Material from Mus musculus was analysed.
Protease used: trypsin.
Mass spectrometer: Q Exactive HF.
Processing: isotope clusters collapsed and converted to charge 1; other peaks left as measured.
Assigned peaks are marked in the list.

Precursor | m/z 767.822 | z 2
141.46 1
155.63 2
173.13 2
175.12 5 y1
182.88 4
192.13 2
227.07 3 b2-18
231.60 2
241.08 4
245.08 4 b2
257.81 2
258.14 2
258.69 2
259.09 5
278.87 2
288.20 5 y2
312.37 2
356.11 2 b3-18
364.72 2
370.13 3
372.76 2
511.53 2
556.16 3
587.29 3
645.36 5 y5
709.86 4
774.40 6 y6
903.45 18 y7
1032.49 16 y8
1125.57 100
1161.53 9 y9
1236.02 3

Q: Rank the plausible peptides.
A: EDEEEEEDELLR
Estimated probability: 0.99

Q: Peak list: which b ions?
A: b2.

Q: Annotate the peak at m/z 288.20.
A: At m/z 288.20 the ion is y2, which denotes the last 2 residues (LR), charge 1+.